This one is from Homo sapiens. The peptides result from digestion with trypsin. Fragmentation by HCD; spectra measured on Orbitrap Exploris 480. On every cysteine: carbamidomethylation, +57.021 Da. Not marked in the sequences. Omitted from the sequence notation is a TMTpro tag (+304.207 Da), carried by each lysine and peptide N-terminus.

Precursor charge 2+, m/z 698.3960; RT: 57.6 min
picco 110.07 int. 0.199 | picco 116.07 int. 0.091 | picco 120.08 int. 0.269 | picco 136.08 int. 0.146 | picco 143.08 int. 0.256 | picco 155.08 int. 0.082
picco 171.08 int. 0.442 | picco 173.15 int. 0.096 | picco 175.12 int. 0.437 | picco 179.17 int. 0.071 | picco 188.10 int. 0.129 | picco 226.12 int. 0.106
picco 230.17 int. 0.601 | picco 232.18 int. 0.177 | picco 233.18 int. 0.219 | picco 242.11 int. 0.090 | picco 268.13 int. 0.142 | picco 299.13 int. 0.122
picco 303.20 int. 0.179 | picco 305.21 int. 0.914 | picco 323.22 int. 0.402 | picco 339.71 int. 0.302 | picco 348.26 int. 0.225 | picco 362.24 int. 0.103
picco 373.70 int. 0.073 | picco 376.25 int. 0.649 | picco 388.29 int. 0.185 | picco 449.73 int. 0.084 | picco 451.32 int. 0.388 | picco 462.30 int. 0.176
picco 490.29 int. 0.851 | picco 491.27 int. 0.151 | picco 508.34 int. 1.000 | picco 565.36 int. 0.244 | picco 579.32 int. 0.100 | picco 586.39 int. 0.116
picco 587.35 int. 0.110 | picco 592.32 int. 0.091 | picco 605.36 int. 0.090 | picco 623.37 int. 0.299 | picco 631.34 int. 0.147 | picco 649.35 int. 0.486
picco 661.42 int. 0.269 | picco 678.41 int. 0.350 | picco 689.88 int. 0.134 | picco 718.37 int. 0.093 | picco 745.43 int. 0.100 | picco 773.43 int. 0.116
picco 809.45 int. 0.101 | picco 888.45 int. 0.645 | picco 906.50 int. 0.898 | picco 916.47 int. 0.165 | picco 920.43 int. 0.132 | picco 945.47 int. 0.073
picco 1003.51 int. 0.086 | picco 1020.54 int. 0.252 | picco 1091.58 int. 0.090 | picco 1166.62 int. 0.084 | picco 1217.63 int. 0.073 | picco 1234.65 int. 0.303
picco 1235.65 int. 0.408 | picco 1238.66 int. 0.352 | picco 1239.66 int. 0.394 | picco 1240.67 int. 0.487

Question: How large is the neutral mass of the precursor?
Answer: First m/z − 1.00728, then × 2: 1394.777 Da.

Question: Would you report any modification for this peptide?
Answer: No.

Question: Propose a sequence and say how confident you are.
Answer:
1) ANPWDGK: near certain

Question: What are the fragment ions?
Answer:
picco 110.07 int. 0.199 ? | picco 116.07 int. 0.091 ? | picco 120.08 int. 0.269 ? | picco 136.08 int. 0.146 ? | picco 143.08 int. 0.256 ? | picco 155.08 int. 0.082 ?
picco 171.08 int. 0.442 ? | picco 173.15 int. 0.096 ? | picco 175.12 int. 0.437 ? | picco 179.17 int. 0.071 ? | picco 188.10 int. 0.129 ? | picco 226.12 int. 0.106 ?
picco 230.17 int. 0.601 ? | picco 232.18 int. 0.177 ? | picco 233.18 int. 0.219 ? | picco 242.11 int. 0.090 ? | picco 268.13 int. 0.142 ? | picco 299.13 int. 0.122 ?
picco 303.20 int. 0.179 ? | picco 305.21 int. 0.914 intact tag | picco 323.22 int. 0.402 ? | picco 339.71 int. 0.302 ? | picco 348.26 int. 0.225 a(1) | picco 362.24 int. 0.103 ?
picco 373.70 int. 0.073 ? | picco 376.25 int. 0.649 b(1) | picco 388.29 int. 0.185 ? | picco 449.73 int. 0.084 ? | picco 451.32 int. 0.388 y(1) | picco 462.30 int. 0.176 a(2)
picco 490.29 int. 0.851 b(2) | picco 491.27 int. 0.151 ? | picco 508.34 int. 1.000 y(2) | picco 565.36 int. 0.244 ? | picco 579.32 int. 0.100 ? | picco 586.39 int. 0.116 ?
picco 587.35 int. 0.110 b(3) | picco 592.32 int. 0.091 ? | picco 605.36 int. 0.090 y(3)-18 | picco 623.37 int. 0.299 y(3) | picco 631.34 int. 0.147 ? | picco 649.35 int. 0.486 ?
picco 661.42 int. 0.269 ? | picco 678.41 int. 0.350 ? | picco 689.88 int. 0.134 parent-17^2+ | picco 718.37 int. 0.093 ? | picco 745.43 int. 0.100 a(4) | picco 773.43 int. 0.116 b(4)
picco 809.45 int. 0.101 y(4) | picco 888.45 int. 0.645 b(5) | picco 906.50 int. 0.898 y(5) | picco 916.47 int. 0.165 ? | picco 920.43 int. 0.132 ? | picco 945.47 int. 0.073 b(6)
picco 1003.51 int. 0.086 y(6)-17 | picco 1020.54 int. 0.252 y(6) | picco 1091.58 int. 0.090 ? | picco 1166.62 int. 0.084 ? | picco 1217.63 int. 0.073 ? | picco 1234.65 int. 0.303 ?
picco 1235.65 int. 0.408 ? | picco 1238.66 int. 0.352 ? | picco 1239.66 int. 0.394 ? | picco 1240.67 int. 0.487 ?

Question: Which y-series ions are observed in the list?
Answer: y1, y2, y3, y4, y5 and y6.